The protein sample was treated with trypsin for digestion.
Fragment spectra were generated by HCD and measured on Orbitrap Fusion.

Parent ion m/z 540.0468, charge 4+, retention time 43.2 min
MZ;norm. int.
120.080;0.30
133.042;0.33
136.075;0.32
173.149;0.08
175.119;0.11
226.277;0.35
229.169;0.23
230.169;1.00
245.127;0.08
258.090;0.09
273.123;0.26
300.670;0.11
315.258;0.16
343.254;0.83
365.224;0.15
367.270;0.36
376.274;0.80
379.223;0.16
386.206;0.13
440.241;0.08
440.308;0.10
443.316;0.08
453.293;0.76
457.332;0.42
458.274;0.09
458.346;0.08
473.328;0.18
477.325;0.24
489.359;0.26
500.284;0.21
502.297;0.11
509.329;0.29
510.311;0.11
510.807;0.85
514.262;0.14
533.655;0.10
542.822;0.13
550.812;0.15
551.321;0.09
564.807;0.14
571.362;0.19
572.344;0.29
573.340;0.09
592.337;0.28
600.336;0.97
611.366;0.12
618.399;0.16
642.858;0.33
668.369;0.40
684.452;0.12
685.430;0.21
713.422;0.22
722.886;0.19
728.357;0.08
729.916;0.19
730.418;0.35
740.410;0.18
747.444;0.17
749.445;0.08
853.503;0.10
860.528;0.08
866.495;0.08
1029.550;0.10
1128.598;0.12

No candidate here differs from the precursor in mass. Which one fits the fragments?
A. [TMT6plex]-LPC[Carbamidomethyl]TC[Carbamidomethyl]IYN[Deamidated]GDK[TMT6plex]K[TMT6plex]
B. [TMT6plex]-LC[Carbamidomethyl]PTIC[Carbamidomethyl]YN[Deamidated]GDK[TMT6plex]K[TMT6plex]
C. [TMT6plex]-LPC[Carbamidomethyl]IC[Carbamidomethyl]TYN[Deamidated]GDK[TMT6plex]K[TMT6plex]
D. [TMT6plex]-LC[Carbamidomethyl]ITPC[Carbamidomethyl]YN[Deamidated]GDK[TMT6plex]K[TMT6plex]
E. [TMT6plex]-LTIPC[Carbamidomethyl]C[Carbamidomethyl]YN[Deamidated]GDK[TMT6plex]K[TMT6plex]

The answer is C.

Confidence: secure, 98%
Peak assignments: {"133.042": "imm(C(cam))", "136.075": "imm(Y)", "230.169": "tag ion", "258.090": "internal PC[Carbamidomethyl]", "315.258": "a1", "343.254": "b1", "367.270": "y2^2", "376.274": "y1", "440.308": "b2", "453.293": "y4^2", "502.297": "y5-NH3^2", "510.807": "y5^2", "572.344": "a3", "592.337": "y6^2", "600.336": "b3", "642.858": "y7^2", "685.430": "a4", "713.422": "b4", "722.886": "y8^2"}